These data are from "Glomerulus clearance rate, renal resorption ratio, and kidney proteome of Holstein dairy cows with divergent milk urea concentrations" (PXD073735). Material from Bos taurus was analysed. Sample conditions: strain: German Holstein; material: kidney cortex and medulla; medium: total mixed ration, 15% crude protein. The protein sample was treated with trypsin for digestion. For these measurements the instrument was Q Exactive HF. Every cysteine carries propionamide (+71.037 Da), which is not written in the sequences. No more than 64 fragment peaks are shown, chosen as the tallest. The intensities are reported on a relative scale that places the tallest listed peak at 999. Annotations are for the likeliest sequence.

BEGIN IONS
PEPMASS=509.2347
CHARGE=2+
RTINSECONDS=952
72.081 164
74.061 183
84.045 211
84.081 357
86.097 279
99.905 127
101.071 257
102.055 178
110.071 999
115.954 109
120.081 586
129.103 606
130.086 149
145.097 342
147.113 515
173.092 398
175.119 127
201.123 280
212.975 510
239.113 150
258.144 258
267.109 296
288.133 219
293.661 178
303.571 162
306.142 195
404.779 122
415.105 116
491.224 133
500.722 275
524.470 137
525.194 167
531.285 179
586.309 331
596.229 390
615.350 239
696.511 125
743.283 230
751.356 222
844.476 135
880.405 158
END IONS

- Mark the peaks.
  y1 147.11
y6 751.36
y7 880.41
b2 267.11
b4 525.19
b5 596.23
y1-H2O 129.10
y1-NH3 130.09
y2-NH3 258.14
a2 239.11
p-NH3²⁺ 500.72
E-H2O immonium 84.05
K-NH3 immonium 84.08
Q immonium 101.07
E immonium 102.06
H immonium 110.07
F immonium 120.08

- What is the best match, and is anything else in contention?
  1) HEEEAFQK | high

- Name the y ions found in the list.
  y1, y6 and y7.

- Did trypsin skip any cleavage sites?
  None were missed.

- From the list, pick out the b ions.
  b2, b4 and b5.